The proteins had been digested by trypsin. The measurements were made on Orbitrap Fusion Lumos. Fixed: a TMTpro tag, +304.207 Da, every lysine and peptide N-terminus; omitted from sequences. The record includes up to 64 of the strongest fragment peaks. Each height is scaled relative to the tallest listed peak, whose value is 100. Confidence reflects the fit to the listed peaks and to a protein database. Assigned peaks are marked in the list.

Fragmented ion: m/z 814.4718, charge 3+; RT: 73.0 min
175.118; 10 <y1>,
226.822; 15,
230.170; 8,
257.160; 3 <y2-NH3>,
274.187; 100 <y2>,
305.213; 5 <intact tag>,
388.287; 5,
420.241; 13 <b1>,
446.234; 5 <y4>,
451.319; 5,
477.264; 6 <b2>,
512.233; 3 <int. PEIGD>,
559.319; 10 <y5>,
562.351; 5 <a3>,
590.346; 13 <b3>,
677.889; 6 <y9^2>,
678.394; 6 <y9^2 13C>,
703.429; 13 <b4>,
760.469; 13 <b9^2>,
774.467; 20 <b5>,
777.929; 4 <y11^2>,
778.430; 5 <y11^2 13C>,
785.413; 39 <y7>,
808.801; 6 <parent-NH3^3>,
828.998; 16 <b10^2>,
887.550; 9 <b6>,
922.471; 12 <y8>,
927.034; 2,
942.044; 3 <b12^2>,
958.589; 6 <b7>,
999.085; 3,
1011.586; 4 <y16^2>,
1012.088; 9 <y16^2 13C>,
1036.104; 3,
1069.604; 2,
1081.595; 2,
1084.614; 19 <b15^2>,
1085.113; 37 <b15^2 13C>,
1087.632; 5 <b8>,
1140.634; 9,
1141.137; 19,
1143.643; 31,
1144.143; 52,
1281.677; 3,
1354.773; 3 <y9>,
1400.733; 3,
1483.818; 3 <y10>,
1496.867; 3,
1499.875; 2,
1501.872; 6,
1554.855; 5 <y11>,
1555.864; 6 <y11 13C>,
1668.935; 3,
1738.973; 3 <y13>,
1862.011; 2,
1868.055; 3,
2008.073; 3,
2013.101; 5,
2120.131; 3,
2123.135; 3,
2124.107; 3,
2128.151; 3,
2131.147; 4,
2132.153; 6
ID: DGLLAIAEKHPEIGDVR (secure)
Modified residues: only the fixed ones
Elemental formula: C96[13C]14H183N25[15N]4O32
Calculated monoisotopic mass: 2440.3935 Da
Mass error: +0.0 ppm
Share of listed intensity explained: 67%
Measured neutral mass: 2440.394 Da
Order not shown by the fragments: P11-E12, G14-D15